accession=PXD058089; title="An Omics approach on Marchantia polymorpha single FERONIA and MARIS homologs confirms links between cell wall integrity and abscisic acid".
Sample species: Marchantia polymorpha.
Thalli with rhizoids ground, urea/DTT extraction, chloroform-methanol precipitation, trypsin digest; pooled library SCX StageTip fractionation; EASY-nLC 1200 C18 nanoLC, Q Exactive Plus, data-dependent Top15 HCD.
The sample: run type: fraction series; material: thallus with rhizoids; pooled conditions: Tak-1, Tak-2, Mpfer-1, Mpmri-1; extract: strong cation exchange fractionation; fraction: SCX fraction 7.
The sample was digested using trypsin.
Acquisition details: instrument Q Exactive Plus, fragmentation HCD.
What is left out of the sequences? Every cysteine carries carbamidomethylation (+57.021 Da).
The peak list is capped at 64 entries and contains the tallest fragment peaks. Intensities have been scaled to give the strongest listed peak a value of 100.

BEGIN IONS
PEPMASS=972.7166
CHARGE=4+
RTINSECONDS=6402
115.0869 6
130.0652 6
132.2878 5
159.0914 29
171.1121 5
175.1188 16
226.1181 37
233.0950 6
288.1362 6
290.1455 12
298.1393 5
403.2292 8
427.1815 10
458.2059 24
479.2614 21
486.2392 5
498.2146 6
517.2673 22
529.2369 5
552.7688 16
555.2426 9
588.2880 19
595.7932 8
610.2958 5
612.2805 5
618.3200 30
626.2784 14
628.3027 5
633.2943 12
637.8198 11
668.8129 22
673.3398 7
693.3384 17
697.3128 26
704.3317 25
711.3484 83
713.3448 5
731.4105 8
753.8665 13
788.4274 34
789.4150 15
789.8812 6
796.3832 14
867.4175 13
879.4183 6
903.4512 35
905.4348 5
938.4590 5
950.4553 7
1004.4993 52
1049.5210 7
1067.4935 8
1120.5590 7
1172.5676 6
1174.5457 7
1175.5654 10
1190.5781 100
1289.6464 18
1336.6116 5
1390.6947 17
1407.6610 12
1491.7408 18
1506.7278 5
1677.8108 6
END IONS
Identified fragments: 175.1188: y1, 290.1455: y2, 403.2292: y3, 517.2673: y4, 618.3200: y5, 731.4105: y6, 788.4274: y7, 903.4512: y8, 1004.4993: y9, 1190.5781: y10, 595.7932: y10^2+, 1289.6464: y11, 1390.6947: y12, 1491.7408: y13, 1677.8108: y14, 233.0950: b2, 458.2059: b4, 612.2805: b6, 711.3484: b7, 1336.6116: b14, 1407.6610: b15, 1506.7278: b16, 1172.5676: y10-H2O, 693.3384: b7-H2O, 171.1121: int(AV), 226.1181: int(PQ), 288.1362: int(TW), 298.1393: int(PAE), 427.1815: int(PAEE), 479.2614: int(PQPGV), 555.2426: int(PAEEAG), 159.0914: immonium W
Best match: MTPQPGVPAEEAGAAVAAESSTGTWTTVWTDGLTNLDR, 0.99
Calculated monoisotopic mass: 3886.8320 Da; Matched intensity: 67%; Bonds covered: 21 of 37; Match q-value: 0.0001; Protein match: Ribulose bisphosphate carboxylase large chain (rbcL, X2KVH6); Protein positions: 42-79; Precursor neutral mass: 3886.837 Da